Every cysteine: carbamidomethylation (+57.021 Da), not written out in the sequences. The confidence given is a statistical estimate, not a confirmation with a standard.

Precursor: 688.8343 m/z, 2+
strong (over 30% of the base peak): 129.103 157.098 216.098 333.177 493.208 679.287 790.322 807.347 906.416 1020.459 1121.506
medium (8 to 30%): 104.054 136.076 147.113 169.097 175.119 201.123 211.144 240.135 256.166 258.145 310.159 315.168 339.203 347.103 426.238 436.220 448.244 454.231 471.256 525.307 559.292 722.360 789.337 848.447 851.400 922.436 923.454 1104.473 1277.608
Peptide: VGVTNVQWCGEK
Posterior probability: 0.99
Close rivals: none found
PTMs: only the fixed ones; Formula: C59H93N17O19S; Theoretical neutral mass: 1375.6554 Da; Error: -1.0 ppm; Explained intensity: 78%; Protein match: Paraflagellar rod component (Tb10.6k15.0810, Q38A18); Organism: Trypanosoma brucei; Observed mass: 1375.654 Da; Order not fixed by the main ion series: V1-G2, G10-E11
Fragment matches: y1 (147.113), y3 (333.177), y4 (493.208), y5 (679.287), y6 (807.347), y7 (906.416), y8 (1020.459), y9 (1121.506), b2 (157.098), b3 (256.166), b5 (471.256), y2-H2O (258.145), y3-H2O (315.168), y6-H2O (789.337), y6-NH3 (790.322), y9-NH3 (1104.473), b4-H2O (339.203), b5-NH3 (454.231), a2 (129.103), int VT (201.123), int TN (216.098), int CGE (347.103)

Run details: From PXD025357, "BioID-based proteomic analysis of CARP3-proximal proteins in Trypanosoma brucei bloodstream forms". The biological material was derived from Trypanosoma brucei. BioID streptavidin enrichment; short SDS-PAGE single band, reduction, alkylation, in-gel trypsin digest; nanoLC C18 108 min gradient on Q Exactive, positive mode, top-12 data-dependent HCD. Sample details: material: cells; time: bloodstream form. For digestion, trypsin was used. Spectra from Q Exactive. Fragments with a clear isotope pattern were recalculated as singly charged ions.